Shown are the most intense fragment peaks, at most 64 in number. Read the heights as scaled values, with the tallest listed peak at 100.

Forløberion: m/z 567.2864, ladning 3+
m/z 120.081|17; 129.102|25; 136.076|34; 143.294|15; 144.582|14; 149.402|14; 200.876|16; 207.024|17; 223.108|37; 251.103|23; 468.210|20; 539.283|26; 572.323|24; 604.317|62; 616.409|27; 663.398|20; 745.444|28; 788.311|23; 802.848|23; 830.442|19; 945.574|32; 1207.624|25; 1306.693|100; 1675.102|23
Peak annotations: y11 (1306.693); y10(2+) (604.317); SY-CO internal (223.108); imm. Y (136.076); y8 (945.574); y6 (745.444); y5 (616.409); y1-H2O (129.102); y10 (1207.624); SY internal (251.103)
Putative peptide: (+42.01)-TSYVDM(+15.99)SLEDIIKK - 0.90
Mods: acetylation on the N-terminus and oxidation on M6; Monoisotopic mass: 1698.8386 Da; Mass error: -0.7 ppm; Matched intensity: 59%; Backbone bonds with an ion: 5 of 13; From protein: Polymerase delta-interacting protein 3-like (LOC113506096, A0A7E5WV90); Organism: Trichoplusia ni; Measured neutral mass: 1698.837 Da; Residues the ladder does not order: T1-Y3, D5-M6, S7-L8, D10-K14

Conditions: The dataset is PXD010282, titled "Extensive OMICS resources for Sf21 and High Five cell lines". The study covers Spodoptera frugiperda and Trichoplusia ni. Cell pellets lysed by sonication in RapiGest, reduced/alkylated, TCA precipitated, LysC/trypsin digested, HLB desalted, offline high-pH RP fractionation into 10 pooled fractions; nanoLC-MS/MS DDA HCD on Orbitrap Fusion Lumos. Recorded for this sample: strain: High Five; material: cells; extract: tryptic peptides, high pH reversed-phase prefractionated; method: MaxQuant Andromeda peak list, HCD FTMS. Peptides were generated by digestion with trypsin. Processing: isotope clusters collapsed and converted to charge 1; other peaks left as measured.